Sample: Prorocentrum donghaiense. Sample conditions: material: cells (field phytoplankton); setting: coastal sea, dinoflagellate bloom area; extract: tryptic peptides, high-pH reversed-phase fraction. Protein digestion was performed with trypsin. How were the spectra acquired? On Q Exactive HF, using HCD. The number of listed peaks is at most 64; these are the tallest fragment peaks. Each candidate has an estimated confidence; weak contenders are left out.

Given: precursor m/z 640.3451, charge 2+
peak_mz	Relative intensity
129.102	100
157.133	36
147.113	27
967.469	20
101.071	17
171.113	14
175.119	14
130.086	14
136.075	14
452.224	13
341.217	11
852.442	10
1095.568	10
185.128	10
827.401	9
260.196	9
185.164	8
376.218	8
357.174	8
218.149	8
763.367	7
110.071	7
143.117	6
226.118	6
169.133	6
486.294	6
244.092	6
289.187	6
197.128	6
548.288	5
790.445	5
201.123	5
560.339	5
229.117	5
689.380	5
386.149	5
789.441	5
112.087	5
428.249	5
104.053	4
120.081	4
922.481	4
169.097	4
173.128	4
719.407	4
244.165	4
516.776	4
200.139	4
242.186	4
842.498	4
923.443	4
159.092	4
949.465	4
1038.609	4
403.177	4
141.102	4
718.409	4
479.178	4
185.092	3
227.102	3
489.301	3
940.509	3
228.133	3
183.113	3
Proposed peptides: {"AIKDYEALSAAK": 0.99}
Elemental formula: C57H94N14O19
Intensity explained: 54%
Neutral mass: 1278.676 Da
Order not fixed by the main ion series: A1-I2
Fragment annotation: 129.10 is y1-H2O, 130.09 is y1-NH3, 136.08 is imm(Y), 147.11 is y1, 157.13 is a2, 185.13 is b2, 200.14 is y2-H2O, 201.12 is y2-NH3, 218.15 is y2, 289.19 is y3, 376.22 is y4, 428.25 is b4, 479.18 is internal DYEA, 489.30 is y5, 548.29 is y10++, 560.34 is y6, 689.38 is y7, 852.44 is y8, 949.47 is y9-H2O, 967.47 is y9, 1095.57 is y10